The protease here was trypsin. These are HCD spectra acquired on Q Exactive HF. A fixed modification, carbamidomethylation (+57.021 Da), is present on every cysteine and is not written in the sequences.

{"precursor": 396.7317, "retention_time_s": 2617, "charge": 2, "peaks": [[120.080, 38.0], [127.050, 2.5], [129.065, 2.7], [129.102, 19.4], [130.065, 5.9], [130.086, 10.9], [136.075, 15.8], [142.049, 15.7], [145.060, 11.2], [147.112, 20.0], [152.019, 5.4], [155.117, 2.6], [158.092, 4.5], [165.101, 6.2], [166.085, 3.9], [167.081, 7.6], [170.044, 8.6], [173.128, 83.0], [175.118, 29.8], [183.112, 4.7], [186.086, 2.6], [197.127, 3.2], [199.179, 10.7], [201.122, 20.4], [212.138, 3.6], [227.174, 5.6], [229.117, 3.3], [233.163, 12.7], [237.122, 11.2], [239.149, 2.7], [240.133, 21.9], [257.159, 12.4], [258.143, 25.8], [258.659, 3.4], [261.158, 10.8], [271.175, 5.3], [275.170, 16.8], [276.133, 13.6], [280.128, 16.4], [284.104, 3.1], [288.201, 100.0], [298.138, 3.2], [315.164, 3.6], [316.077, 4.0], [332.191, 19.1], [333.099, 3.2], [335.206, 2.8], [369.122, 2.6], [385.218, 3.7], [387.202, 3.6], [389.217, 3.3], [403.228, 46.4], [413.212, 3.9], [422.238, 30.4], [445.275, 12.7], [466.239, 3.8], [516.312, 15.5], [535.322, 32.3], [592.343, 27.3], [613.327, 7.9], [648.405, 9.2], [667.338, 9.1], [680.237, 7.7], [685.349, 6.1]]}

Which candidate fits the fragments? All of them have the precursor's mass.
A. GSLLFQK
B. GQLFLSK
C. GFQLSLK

A, which is GSLLFQK. Matched b and y ion counts: 7 for A, 2 for B and 1 for C.

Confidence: 95%
Peak labels: 120.080 = imm F; 535.322 = y4; 422.238 = y3; 258.143 = b3; 240.133 = b3-18; 147.112 = y1; 129.102 = y1-18; 275.170 = y2; 257.159 = y2-18; 145.060 = b2; 130.086 = y1-17; 648.405 = y5; 389.217 = internal LFQ; 127.050 = b2-18